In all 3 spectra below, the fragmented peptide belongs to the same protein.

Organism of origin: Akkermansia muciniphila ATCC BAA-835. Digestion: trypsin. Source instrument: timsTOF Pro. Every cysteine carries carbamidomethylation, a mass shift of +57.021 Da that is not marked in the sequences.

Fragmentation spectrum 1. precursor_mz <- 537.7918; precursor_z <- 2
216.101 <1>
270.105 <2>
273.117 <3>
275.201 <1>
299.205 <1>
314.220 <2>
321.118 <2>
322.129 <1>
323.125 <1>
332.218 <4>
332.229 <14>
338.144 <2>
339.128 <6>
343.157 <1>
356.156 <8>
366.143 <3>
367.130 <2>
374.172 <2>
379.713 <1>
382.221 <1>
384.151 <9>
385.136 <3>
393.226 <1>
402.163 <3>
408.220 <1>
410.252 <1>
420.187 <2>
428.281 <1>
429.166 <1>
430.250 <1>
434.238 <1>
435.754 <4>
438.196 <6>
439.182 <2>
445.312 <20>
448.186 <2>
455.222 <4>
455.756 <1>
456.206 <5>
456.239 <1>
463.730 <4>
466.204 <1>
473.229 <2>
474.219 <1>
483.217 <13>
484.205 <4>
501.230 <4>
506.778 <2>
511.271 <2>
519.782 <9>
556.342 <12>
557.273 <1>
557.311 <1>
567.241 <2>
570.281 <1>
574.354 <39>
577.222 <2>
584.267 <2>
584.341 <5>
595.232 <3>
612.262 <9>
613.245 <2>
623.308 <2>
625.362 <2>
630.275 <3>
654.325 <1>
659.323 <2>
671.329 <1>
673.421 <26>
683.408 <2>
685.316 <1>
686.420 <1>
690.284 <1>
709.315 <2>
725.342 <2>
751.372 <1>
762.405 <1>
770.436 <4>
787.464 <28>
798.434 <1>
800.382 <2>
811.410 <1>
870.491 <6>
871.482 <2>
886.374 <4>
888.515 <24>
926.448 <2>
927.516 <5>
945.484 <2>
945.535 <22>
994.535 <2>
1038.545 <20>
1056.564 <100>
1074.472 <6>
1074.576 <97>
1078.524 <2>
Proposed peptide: EGTNVEIGKK
P(correct): 0.99
Other possibilities: none
Fragment annotation: prec at 1074.576 | y5 at 574.354 | y7 at 787.464 | y6 at 673.421 | y8 at 888.515 | y9 at 945.535 | y4 at 445.312 | y3 at 332.229 | b5-H2O at 483.217 | y5-H2O at 556.342 | b4-H2O at 384.151 | b6-H2O at 612.262 | y8-H2O at 870.491 | y9-H2O at 927.516 | b5-NH3 at 484.205 | b5 at 501.230 | y7-NH3 at 770.436 | y8-H2O^2+ at 435.754 | b4 at 402.163 | b6 at 630.275 | b4-NH3 at 385.136 | int(GTN) at 273.117 | b7-H2O at 725.342 | b8 at 800.382 | y8-NH3 at 871.482 | b3-H2O at 270.105 | y3-H2O at 314.220 | b6-NH3 at 613.245 | int(IGK) at 299.205 | y4-NH3 at 428.281

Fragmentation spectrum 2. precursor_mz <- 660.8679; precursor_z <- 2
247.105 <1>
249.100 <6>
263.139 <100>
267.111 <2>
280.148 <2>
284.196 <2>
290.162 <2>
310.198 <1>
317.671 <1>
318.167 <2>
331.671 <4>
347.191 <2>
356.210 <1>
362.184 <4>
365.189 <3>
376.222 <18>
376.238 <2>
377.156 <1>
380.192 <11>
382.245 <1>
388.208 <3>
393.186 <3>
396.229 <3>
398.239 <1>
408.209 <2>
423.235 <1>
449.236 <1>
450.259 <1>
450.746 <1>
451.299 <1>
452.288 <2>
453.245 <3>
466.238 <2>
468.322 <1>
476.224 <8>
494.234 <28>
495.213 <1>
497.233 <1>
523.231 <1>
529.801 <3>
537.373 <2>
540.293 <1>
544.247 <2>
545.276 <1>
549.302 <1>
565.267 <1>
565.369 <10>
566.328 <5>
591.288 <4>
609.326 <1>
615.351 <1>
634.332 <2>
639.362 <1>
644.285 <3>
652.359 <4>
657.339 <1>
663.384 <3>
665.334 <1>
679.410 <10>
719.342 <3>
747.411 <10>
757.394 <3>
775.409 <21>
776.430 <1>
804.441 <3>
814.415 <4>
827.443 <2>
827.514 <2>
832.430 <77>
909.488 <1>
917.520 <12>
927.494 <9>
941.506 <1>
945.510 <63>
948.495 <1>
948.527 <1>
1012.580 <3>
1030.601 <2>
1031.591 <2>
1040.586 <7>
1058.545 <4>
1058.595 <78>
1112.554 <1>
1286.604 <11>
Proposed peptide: EHINPALGILPF
P(correct): 0.99
Other possibilities: none
Fragment annotation: y2 at 263.139 | b10 at 1058.595 | b8 at 832.430 | b9 at 945.510 | b4 at 494.234 | b7 at 775.409 | y3 at 376.222 | a9 at 917.520 | b3 at 380.192 | a7 at 747.411 | int(PALGIL) at 565.369 | b9-H2O at 927.494 | b4-H2O at 476.224 | b10-H2O at 1040.586 | b2-H2O at 249.100 | b8-H2O at 814.415 | b3-H2O at 362.184 | b5 at 591.288 | prec-NH3^2+ at 652.359 | b6^2+ at 331.671 | b7-H2O at 757.394 | b7^2+ at 388.208 | b10^2+ at 529.801 | b8-NH3^2+ at 408.209 | a10 at 1030.601 | int(LGI) at 284.196 | a4 at 466.238 | int(PALGI) at 452.288 | b2 at 267.111 | y8 at 827.514

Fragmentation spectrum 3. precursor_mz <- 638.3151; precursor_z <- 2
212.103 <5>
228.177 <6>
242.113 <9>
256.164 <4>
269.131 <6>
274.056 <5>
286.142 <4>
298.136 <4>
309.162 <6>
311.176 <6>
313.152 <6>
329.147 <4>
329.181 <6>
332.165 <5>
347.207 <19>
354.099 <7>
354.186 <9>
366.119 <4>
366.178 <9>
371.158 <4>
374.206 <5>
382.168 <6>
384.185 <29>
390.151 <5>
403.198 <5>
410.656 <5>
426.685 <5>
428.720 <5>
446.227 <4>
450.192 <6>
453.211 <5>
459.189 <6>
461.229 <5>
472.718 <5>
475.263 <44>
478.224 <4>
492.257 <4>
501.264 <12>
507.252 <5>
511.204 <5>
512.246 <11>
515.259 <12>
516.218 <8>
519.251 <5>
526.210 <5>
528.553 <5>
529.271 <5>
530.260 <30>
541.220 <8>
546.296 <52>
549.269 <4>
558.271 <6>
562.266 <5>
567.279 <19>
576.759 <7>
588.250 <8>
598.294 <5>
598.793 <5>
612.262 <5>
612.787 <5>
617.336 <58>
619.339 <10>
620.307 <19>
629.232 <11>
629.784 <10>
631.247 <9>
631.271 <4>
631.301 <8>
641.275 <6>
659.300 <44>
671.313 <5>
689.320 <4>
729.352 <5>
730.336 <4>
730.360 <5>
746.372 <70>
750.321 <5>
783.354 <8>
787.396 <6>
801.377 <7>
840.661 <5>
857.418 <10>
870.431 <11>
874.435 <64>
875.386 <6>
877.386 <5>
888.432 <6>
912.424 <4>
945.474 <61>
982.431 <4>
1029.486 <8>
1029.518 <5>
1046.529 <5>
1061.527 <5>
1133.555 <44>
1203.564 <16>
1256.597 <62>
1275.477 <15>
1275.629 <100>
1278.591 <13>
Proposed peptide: AASTAQEAAQTAR
P(correct): 0.99
Other possibilities: none
Fragment annotation: prec at 1275.629 | y7 at 746.372 | y8 at 874.435 | y9 at 945.474 | y6 at 617.336 | y5 at 546.296 | b7 at 659.300 | y4 at 475.263 | y11 at 1133.555 | b6 at 530.260 | b5-H2O at 384.185 | y3 at 347.207 | y11^2+ at 567.279 | y10-NH3^2+ at 515.259 | b6-H2O at 512.246 | y8-NH3 at 857.418 | y10-NH3 at 1029.486 | b9-H2O at 783.354 | a7 at 631.301 | b9 at 801.377 | y11-H2O^2+ at 558.271 | b4-H2O at 313.152 | y5-NH3 at 529.271 | y10 at 1046.529 | y8-H2O^2+ at 428.720 | b3-H2O at 212.103 | y7-NH3 at 729.352 | int(AQE) at 329.147 | b8 at 730.336

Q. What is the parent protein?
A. Succinate--CoA ligase [ADP-forming] subunit beta (sucC, B2UMH5).

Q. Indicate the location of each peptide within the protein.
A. AASTAQEAAQTAR (24-36), EHINPALGILPF (154-165), EGTNVEIGKK (357-366).

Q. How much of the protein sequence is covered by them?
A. The coverage comes to 35 of 393 residues, or 9%.